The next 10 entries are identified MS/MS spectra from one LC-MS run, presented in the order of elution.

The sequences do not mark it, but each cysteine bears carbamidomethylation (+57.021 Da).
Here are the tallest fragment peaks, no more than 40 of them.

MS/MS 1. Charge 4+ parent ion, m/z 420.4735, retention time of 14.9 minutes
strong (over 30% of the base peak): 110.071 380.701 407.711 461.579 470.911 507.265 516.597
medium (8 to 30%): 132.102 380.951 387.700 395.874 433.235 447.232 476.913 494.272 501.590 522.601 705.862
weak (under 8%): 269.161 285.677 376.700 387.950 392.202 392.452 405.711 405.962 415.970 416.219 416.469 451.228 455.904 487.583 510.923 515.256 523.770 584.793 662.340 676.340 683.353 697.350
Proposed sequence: RAVSREDSQRPGAHL
Posterior probability: 99%
Modified residues: none
Mass error: -0.6 ppm
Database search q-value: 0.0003
Specificity: one end was not made by the enzyme
Fragment assignments: imm(H) at 110.071; y1 at 132.102; y2 at 269.161; b5(2+) at 285.677; b10(3+) at 395.874; b7(2+) at 407.711; prec-H2O(4+) at 415.970; prec-NH3(4+) at 416.219; prec-NH3(4+) iso1 at 416.469; y8(2+) at 433.235; b12(3+) at 447.232; b8(2+) at 451.228; b13(3+) at 470.911; y5 at 494.272; b9(2+) at 515.256; b14(3+) at 516.597; b10-NH3(2+) at 584.793; b13-NH3(2+) at 697.350; b13(2+) at 705.862

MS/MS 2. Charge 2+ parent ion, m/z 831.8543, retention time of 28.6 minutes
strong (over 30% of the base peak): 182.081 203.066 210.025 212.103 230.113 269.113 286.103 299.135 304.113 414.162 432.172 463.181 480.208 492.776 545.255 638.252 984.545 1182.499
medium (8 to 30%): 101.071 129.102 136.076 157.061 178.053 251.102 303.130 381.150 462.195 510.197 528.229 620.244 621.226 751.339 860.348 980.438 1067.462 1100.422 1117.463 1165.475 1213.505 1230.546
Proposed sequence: SDTQIQEHQDPNSY isolated at M+1
Posterior probability: 99%
Modified residues: none
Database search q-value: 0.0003
Fragment assignments: imm(Q) at 101.071; imm(Y) at 136.076; y1 at 182.081; b2 at 203.066; internal PN at 212.103; internal TQ at 230.113; y2-H2O at 251.102; y2 at 269.113; b3-H2O at 286.103; internal PNS at 299.135; b3 at 304.113; internal HQD at 381.150; b4-H2O at 414.162; b4 at 432.172; y4-H2O at 462.195; y4-NH3 at 463.181; y4 at 480.208; internal EHQD at 510.197; b5-NH3 at 528.229; b5 at 545.255; y7 at 860.348; y9-NH3 at 1100.422; b10-NH3 at 1165.475; b10 at 1182.499; y10-NH3 at 1213.505; y10 at 1230.546

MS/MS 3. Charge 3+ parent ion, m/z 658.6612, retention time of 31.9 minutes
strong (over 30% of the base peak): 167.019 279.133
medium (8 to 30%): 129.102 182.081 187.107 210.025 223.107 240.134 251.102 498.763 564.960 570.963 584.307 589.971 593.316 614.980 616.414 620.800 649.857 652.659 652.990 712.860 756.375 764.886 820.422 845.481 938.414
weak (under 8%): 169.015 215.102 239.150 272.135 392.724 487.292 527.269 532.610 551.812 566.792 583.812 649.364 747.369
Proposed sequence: ERRDVKPDEDLASKAGGM
Posterior probability: 90%
Modified residues: none
Mass error: -0.9 ppm
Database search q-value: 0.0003
Specificity: one end was not made by the enzyme
Fragment assignments: b6(2+) at 392.724; b8(2+) at 498.763; b10(2+) at 620.800; prec-H2O(3+) at 652.659; prec-NH3(3+) at 652.990; b12(2+) at 712.860; b13-H2O(2+) at 747.369; b13(2+) at 756.375; b14(2+) at 820.422

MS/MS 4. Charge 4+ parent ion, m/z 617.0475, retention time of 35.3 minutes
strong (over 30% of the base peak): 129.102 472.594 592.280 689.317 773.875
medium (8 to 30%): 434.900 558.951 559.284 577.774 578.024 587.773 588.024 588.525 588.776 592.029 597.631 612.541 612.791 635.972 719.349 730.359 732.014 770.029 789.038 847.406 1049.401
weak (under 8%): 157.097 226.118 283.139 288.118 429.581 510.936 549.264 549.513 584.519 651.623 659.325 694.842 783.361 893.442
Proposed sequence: VGNKCDMEDERVVSSERGRQL isolated at M+1
Posterior probability: 90%
Modified residues: only the fixed ones
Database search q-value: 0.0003
Fragment assignments: a2 at 129.102; b2 at 157.097; y11(3+) at 429.581; y12(3+) at 472.594; y13(3+) at 510.936; y18(4+) at 549.264; y18(4+) iso1 at 549.513; y19(4+) at 577.774; y19(4+) iso1 at 578.024; y20(4+) at 592.029; y20(4+) iso1 at 592.280; y15(3+) at 597.631; prec-NH3(4+) at 612.541; prec-NH3(4+) iso1 at 612.791; y16(3+) at 635.972; y17(3+) at 689.317; y18(3+) at 732.014; y19(3+) at 770.029; y20(3+) at 789.038; b9 at 1049.401

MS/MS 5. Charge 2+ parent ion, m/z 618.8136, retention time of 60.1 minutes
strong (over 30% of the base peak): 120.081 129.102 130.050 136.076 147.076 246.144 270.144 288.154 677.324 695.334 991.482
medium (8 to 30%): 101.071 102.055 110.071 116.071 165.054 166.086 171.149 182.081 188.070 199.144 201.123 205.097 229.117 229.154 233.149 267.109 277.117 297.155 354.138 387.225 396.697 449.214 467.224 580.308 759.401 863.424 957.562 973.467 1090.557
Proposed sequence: EHSLLDPAQVQ
Posterior probability: 98%
Modified residues: none
Mass error: -1.6 ppm
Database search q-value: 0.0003
Specificity: one end was not made by the enzyme
Fragment assignments: imm(Q) at 101.071; a1 at 102.055; imm(H) at 110.071; y1-NH3 at 130.050; y1 at 147.076; internal SL at 201.123; y2-NH3 at 229.117; y2 at 246.144; b2 at 267.109; internal PAQ at 297.155; b3 at 354.138; b7(2+) at 396.697; b4-H2O at 449.214; b4 at 467.224; b5 at 580.308; b6-H2O at 677.324; b6 at 695.334; b8 at 863.424; b9-H2O at 973.467; b9 at 991.482; b10 at 1090.557

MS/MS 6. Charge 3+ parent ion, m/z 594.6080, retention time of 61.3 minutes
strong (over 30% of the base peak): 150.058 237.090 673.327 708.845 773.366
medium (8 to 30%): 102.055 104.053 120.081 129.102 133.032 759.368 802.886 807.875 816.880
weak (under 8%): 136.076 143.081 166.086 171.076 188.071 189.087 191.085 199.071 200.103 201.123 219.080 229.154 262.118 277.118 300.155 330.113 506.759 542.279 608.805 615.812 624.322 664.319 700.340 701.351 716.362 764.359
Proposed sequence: ERQAREIEAFDAESM
Posterior probability: 99%
Modified residues: none
Mass error: -1.6 ppm
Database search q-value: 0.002
Specificity: one end was not made by the enzyme
Fragment assignments: a1 at 102.055; imm(M) at 104.053; imm(F) at 120.081; y1 at 150.058; internal QA at 200.103; y2-H2O at 219.080; y2 at 237.090; b8(2+) at 506.759; b9(2+) at 542.279; b10(2+) at 615.812; b5-NH3 at 624.322; b11-H2O(2+) at 664.319; b11(2+) at 673.327; b12(2+) at 708.845; b13-H2O(2+) at 764.359; b13(2+) at 773.366; b14-H2O(2+) at 807.875; b14(2+) at 816.880

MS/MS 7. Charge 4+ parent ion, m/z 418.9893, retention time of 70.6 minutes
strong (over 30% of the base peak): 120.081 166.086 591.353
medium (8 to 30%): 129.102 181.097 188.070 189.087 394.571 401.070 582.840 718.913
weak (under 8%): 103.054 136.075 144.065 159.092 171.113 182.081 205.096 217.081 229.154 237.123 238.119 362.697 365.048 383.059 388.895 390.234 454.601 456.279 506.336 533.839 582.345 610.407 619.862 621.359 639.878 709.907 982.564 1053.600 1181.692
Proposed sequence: KAEGKVRLLADPTGAF
Posterior probability: 90%
Modified residues: none
Mass error: -1.6 ppm
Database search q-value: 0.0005
Specificity: one end was not made by the enzyme
Fragment assignments: imm(F) at 120.081; y1 at 166.086; y2 at 237.123; b11(3+) at 394.571; b10(2+) at 533.839; b11-H2O(2+) at 582.345; b11-NH3(2+) at 582.840; b11(2+) at 591.353; b12(2+) at 639.878; b14-H2O(2+) at 709.907; b14(2+) at 718.913; b11 at 1181.692

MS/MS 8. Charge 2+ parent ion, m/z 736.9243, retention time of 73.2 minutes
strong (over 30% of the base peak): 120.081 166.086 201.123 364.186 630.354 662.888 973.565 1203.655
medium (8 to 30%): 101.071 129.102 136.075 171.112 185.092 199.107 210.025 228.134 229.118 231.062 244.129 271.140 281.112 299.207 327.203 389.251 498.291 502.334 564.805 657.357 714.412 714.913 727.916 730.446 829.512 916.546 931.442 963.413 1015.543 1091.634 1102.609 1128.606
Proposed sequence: VAGVINRERIPTF isolated at M+1
Posterior probability: 99%
Modified residues: none
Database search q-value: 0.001
Fragment assignments: imm(F) at 120.081; y1 at 166.086; b2 at 171.112; b3 at 228.134; a4 at 299.207; b4 at 327.203; y3 at 364.186; b9(2+) at 498.291; b10-NH3 at 1091.634; y9-NH3 at 1128.606

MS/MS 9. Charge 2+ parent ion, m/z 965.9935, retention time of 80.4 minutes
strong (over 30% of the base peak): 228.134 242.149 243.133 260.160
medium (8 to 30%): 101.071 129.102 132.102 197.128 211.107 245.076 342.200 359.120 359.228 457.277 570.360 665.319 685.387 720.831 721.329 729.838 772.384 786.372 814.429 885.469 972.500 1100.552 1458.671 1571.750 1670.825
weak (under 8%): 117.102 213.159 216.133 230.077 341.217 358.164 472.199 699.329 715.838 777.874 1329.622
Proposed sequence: LSKQLDEASGANDEIVQL isolated at M+1
Posterior probability: 99%
Modified residues: none
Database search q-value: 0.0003
Fragment assignments: imm(Q) at 101.071; y1 at 132.102; internal IV at 213.159; internal SK at 216.133; internal VQ at 228.134; internal ND at 230.077; y2-H2O at 242.149; y2-NH3 at 243.133; internal DE at 245.076; y2 at 260.160; y3-H2O at 341.217; y3-NH3 at 342.200; internal NDE at 359.120; y3 at 359.228; b4 at 457.277; b5 at 570.360; b13(2+) at 665.319; b6 at 685.387; b14-H2O(2+) at 720.831; b14-NH3(2+) at 721.329; b14(2+) at 729.838; b15-NH3(2+) at 777.874; b15(2+) at 786.372; b7 at 814.429; b8 at 885.469; b9 at 972.500; b11 at 1100.552; b13 at 1329.622; b14 at 1458.671; b15 at 1571.750; b16 at 1670.825

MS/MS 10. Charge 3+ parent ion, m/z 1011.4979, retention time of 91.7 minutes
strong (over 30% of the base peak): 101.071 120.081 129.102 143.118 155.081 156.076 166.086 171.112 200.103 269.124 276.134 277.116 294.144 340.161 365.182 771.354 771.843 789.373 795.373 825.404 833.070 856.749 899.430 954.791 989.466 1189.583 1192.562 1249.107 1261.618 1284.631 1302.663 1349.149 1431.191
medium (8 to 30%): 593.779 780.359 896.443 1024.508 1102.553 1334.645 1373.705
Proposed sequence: VAPGNAGTACSEKISNTAISISDHTALAQF isolated at M+1
Posterior probability: 85%
Modified residues: only the fixed ones
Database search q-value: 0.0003
Fragment assignments: imm(Q) at 101.071; imm(F) at 120.081; a2 at 143.118; y1 at 166.086; b2 at 171.112; internal PGN at 269.124; y2-H2O at 276.134; y2-NH3 at 277.116; y2 at 294.144; internal APGN at 340.161; y3 at 365.182; y9 at 989.466; y10 at 1102.553; y11 at 1189.583; y24(2+) at 1261.618; y12 at 1302.663; y13 at 1373.705; y28(2+) at 1431.191

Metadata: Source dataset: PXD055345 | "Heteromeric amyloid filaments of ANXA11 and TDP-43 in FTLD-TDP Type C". Sample species: Homo sapiens. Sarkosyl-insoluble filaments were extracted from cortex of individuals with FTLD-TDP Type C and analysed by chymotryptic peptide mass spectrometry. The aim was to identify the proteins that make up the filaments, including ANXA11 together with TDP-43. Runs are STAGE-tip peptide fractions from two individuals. The sample: material: prefrontal cortex, sarkosyl-insoluble filament extract; clinical group: FTLD-TDP type C; extract: sarkosyl-insoluble, chymotrypsin digest; fraction: 1. Protease used: chymotrypsin. Precursors were fragmented using HCD; instrument: Q Exactive Plus.